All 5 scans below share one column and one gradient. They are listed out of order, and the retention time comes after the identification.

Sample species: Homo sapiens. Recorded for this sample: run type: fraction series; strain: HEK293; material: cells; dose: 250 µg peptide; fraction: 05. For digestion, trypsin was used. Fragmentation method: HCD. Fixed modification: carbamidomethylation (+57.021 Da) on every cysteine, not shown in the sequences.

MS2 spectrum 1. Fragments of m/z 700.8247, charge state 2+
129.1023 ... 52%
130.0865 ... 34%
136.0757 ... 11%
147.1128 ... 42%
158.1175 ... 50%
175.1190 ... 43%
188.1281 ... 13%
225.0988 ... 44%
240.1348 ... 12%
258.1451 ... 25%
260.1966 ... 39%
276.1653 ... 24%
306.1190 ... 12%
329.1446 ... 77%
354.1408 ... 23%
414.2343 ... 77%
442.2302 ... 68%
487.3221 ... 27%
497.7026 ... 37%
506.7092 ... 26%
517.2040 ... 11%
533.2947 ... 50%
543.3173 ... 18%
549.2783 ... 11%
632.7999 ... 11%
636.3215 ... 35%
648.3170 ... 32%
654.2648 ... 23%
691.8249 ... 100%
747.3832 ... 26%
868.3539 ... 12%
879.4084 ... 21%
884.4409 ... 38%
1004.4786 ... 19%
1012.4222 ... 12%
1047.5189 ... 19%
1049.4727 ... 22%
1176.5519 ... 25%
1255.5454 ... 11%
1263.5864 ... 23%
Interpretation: HSQ[Deamidated]YHVDGSLEK (confidence 0.99)
Peak identities: 691.82 (p-H2O++) | 129.10 (y1-H2O) | 533.29 (y5) | 225.10 (b2) | 147.11 (y1) | 884.44 (y8) | 497.70 (b9-H2O++) | 130.09 (y1-NH3) | 648.32 (y6) | 747.38 (y7) | 506.71 (b9++) | 258.15 (y2-H2O) | 1176.55 (y10) | 1263.59 (y11) | 354.14 (b3) | 654.26 (b5) | 1047.52 (y9) | 868.35 (b7) | 1012.42 (b9) | 136.08 (Imm-Y) | 517.20 (b4)
Elution time: 39.4 minutes

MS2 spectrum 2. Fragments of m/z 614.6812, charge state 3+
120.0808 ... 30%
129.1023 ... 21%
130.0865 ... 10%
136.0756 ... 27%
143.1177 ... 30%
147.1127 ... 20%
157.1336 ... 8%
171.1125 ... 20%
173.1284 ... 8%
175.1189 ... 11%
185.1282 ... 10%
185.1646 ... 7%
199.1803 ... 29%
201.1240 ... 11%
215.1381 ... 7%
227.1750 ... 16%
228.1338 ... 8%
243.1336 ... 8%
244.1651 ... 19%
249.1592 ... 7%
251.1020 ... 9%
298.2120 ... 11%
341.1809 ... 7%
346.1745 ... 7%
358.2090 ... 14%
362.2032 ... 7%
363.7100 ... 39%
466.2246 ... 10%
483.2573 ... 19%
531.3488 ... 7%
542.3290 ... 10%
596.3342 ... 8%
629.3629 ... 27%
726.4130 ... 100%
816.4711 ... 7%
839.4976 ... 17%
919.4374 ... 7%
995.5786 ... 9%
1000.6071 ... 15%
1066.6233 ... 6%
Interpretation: GLISYLEAGVLPSALNPK (confidence 0.99)
Peak identities: 726.41 (y7) | 363.71 (y7++) | 143.12 (a2) | 199.18 (internal LI-CO) | 629.36 (y6) | 136.08 (Imm-Y) | 129.10 (y1-H2O) | 171.11 (b2) | 147.11 (y1) | 483.26 (internal PSALN) | 244.17 (y2) | 839.50 (y8) | 227.18 (internal LI) | 358.21 (y3) | 201.12 (internal IS) | 542.33 (y5) | 130.09 (y1-NH3) | 185.13 (internal AL) | 995.58 (y10) | 251.10 (internal SY) | 173.13 (internal IS-CO) | 157.13 (internal AL-CO) | 243.13 (internal LE) | 228.13 (internal LN) | 341.18 (y3-NH3) | 215.14 (internal LE-CO) | 1066.62 (y11)
Elution time: 196.9 minutes

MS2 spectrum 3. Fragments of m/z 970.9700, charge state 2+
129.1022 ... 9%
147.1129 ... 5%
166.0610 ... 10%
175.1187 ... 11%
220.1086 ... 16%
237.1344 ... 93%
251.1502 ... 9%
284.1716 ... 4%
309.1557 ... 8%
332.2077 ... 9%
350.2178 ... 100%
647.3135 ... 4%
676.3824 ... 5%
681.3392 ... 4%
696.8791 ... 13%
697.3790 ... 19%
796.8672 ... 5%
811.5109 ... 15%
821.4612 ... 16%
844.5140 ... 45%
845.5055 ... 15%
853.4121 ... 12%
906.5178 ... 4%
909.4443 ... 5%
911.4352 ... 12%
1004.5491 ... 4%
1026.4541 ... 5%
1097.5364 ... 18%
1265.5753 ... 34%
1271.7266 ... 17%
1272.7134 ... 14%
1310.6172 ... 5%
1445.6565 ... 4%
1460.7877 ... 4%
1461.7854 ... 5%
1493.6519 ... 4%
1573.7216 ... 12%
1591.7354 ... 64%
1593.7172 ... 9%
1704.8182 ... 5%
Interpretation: VHLPTQPAADTYSEFHK (confidence 0.90)
Peak identities: 350.22 (b3) | 237.13 (b2) | 1591.74 (y14) | 1265.58 (y11) | 911.44 (y7) | 1573.72 (y14-H2O) | 251.15 (internal HL) | 129.10 (y1-H2O) | 332.21 (b3-H2O) | 676.38 (b6) | 1704.82 (y15) | 147.11 (y1) | 1026.45 (y8) | 284.17 (y2) | 647.31 (y5)
Elution time: 82.0 minutes

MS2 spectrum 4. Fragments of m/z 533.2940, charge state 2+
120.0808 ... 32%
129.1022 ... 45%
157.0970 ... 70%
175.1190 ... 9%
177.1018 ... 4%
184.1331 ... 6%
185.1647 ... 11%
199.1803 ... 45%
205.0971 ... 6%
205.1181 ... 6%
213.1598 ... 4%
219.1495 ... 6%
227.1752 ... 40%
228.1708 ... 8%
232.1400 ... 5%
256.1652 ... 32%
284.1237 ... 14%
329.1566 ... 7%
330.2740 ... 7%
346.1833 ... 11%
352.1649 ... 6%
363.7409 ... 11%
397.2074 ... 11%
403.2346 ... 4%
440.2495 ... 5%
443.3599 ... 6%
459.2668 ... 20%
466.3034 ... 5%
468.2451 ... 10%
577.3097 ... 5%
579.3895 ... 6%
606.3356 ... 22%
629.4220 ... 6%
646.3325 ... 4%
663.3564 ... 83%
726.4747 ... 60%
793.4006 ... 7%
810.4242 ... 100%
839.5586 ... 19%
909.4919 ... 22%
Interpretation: [Carbamyl]-LVFGFLNGR (confidence 0.99)
Peak identities: 810.42 (y7) | 663.36 (y6) | 157.10 (b1) | 129.10 (a1) | 120.08 (Imm-F) | 256.17 (b2) | 909.49 (y8) | 606.34 (y5) | 459.27 (y4) | 346.18 (y3) | 175.12 (y1) | 228.17 (a2) | 329.16 (y3-NH3) | 793.40 (y7-NH3) | 352.16 (internal FGF) | 205.10 (internal FG) | 232.14 (y2) | 403.23 (b3) | 646.33 (y6-NH3) | 177.10 (internal FG-CO)
Elution time: 205.2 minutes

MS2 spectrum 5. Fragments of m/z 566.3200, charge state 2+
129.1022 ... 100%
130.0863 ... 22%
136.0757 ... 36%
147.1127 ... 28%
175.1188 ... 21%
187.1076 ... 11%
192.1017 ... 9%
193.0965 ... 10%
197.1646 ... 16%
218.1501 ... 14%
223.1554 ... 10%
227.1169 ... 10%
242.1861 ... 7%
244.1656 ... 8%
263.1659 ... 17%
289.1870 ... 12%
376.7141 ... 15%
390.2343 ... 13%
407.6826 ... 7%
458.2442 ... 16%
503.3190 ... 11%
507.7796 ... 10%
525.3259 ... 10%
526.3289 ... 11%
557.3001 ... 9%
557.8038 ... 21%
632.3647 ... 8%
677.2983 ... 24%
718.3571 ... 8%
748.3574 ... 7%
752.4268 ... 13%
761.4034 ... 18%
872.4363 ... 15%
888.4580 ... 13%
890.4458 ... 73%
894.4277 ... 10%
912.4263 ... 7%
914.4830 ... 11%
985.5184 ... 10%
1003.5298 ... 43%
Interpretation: KIEQ[Deamidated]ELTAAK (confidence 0.90)
Peak identities: 129.10 (y1-H2O) | 890.45 (y8) | 1003.53 (y9) | 147.11 (y1) | 130.09 (y1-NH3) | 557.80 (p-NH3++) | 761.40 (y7) | 872.44 (y8-H2O) | 218.15 (y2) | 390.23 (y4) | 289.19 (y3) | 914.48 (b8) | 503.32 (y5) | 985.52 (b9) | 632.36 (y6) | 242.19 (b2)
Elution time: 45.4 minutes